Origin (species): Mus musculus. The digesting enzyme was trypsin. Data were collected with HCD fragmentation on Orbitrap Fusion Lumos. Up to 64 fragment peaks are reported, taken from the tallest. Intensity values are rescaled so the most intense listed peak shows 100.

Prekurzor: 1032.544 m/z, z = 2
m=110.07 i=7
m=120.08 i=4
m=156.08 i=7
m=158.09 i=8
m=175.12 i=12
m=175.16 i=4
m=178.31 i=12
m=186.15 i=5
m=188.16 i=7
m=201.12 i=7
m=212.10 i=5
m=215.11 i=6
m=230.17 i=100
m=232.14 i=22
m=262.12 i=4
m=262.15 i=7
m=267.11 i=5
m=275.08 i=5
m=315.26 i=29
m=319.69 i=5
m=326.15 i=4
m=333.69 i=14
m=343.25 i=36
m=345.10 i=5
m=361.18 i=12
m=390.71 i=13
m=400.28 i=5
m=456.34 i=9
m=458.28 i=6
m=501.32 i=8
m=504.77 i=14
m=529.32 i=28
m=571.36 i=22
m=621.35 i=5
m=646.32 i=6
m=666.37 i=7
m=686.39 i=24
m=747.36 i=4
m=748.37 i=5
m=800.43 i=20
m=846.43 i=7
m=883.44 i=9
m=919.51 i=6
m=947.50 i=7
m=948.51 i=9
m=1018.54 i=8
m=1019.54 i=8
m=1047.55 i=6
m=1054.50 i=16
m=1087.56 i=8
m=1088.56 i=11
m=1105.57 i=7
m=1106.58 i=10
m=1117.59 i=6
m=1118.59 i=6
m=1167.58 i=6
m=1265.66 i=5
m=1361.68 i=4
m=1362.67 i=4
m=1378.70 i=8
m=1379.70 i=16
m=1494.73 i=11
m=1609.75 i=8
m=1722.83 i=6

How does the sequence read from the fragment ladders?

The precursor m/z of 1032.544 at charge 2+ translates to a neutral mass of 2063.073 Da.

y series (read from the C-terminus; start 19.018, water plus a proton):
y1 175.12: +156.10 = R
y2 232.14: +57.02 = G
y3 361.18: +129.04 = E
y ion 646.32: +285.14 = a gap that could be E + R, or V + W
y ion 747.36: +101.04 = T
y ion 846.43: +99.07 = V
y ion 1117.59: +271.16 = unidentified residues
y ion 1378.70: +261.11 = a gap that could be F + N
Gap from the last y ion to MH+: 685.38 = unidentified residues

b series | from N-terminus | start H+ (1.007):
b1 343.25: +342.24 = L/I with the terminal +229.16
b2 456.34: +113.09 = L/I
b3 571.36: +115.02 = D
b4 686.39: +115.03 = D
b5 800.43: +114.04 = N
b6 947.50: +147.07 = F
b7 1018.54: +71.04 = A
b8 1105.57: +87.03 = S

Given the precursor mass, the b ion at 1105.57 and the y ion at 846.43 break bonds that are 113.09 apart: L/I

The steps fix (tmt)-LLDDNFASLVT[285.14 Da]EGR, where a mass stands for residues that they leave open. L stands for leucine or isoleucine, which have the same mass.

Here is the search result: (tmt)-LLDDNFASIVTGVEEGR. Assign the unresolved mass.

The gap of 285.14 is GVE, calculated 285.132.
Peptide mass: 2063.074 Da (calculated).

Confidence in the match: confident
Annotation:
120.08 immonium F
158.09 y1-NH3+
175.12 y1+
215.11 y2-NH3+
230.17 tag ion
232.14 y2+
315.26 a1+
343.25 b1+
345.10 DDN internal
361.18 y3+
456.34 b2+
571.36 b3+
646.32 y6+
686.39 b4+
747.36 y7+
800.43 b5+
846.43 y8+
919.51 a6+
947.50 b6+
1018.54 b7+
1019.54 b7+ iso1
1087.56 b8-H2O+
1088.56 b8-H2O+ iso1
1105.57 b8+
1117.59 y11+
1118.59 y11+ iso1
1378.70 y13+